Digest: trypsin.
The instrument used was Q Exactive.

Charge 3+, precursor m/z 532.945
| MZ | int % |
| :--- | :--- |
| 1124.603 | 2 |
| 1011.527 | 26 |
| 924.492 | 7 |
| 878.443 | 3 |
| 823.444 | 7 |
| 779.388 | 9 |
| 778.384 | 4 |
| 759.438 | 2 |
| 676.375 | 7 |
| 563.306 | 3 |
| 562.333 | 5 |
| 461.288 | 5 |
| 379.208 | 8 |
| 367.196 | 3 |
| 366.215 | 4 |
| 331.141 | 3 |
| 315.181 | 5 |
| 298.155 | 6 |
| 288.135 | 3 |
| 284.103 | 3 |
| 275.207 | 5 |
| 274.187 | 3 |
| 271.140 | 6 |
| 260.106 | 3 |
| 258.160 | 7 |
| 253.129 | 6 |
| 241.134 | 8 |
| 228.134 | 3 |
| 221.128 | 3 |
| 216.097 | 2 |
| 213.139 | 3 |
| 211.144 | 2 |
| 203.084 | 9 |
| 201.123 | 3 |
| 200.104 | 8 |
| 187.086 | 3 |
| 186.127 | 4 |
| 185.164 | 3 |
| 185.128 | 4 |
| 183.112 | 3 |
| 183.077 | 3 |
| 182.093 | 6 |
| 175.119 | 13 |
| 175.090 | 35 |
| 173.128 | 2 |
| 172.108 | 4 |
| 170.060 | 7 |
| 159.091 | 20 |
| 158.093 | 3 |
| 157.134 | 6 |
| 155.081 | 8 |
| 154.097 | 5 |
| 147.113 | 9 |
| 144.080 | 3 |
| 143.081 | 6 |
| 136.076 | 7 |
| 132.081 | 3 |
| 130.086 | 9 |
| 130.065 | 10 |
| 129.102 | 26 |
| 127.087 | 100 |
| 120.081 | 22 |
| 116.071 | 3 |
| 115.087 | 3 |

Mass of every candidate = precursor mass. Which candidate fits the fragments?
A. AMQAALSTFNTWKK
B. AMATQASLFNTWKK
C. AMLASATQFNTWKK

The answer is A, AMQAALSTFNTWKK. In terms of matched b and y ions, the counts are 11 for A, 7 for B and 7 for C.

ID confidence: high, 99%
Assigned peaks:
147.113 → y(1)
275.207 → y(2)
461.288 → y(3)
562.333 → y(4)
676.375 → y(5)
823.444 → y(6)
924.492 → y(7)
1011.527 → y(8)
1124.603 → y(9)
203.084 → b(2)
331.141 → b(3)
129.102 → y(1)-18
130.086 → y(1)-17
175.090 → a(2)
271.140 → internal QAA
120.081 → Imm-F
159.091 → Imm-W